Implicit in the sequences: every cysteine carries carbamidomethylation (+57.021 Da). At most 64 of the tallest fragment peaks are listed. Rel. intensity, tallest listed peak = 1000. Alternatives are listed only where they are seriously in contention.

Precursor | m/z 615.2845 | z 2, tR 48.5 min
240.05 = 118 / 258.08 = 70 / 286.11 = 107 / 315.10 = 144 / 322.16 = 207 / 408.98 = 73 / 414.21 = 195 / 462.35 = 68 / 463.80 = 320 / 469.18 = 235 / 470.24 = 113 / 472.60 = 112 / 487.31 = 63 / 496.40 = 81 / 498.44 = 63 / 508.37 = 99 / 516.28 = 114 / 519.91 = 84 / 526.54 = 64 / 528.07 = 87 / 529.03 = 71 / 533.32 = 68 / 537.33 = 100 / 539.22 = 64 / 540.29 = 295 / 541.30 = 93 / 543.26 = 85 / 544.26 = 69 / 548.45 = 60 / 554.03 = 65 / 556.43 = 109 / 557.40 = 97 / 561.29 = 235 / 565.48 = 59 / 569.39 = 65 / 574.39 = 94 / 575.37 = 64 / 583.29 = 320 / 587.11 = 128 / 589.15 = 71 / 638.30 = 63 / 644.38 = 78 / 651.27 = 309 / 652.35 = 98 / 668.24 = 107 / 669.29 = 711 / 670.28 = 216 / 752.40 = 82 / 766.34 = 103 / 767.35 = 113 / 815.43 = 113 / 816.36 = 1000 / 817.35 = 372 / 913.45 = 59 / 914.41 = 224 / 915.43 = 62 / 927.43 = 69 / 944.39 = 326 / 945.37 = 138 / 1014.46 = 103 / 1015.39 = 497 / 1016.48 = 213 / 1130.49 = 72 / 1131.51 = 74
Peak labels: 322.16 is y2 +FR, 469.18 is y3 +M(ox), 540.29 is y4 +A, 669.29 is y5 +T(fo), 816.36 is y6 +F, 944.39 is y7 +Q, 537.33 is y8(2+) +E, 1130.49 is y9 +G, 286.11 is b3 +VGE, 414.21 is b4 +Q, 561.29 is b5 +F, 927.43 is y7-NH3, 463.80 is y7-H2O(2+), 543.26 is b5-H2O, 258.08 is a3, 533.32 is a5, 541.30 is y4 isotope, 670.28 is y5 isotope, 817.35 is y6 isotope, 945.37 is y7 isotope
Ranking:
* VGEQFT(fo)AM(ox)FR (highly likely)
Mods: formylation on T6 and oxidation on M8
Formula: C54H80N14O17S
Error: -0.2 ppm
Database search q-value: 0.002
Precursor neutral mass: 1228.554 Da

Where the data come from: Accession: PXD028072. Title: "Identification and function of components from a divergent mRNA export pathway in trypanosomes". Biological source: Trypanosoma cruzi Dm28c. Recorded for this sample: strain: Dm28c; treatment: pull-down bait TcSub2. The enzyme used for digestion was trypsin. MS/MS acquired on LTQ Orbitrap XL ETD. MS2 resolution: low (0.5 m/z tolerance).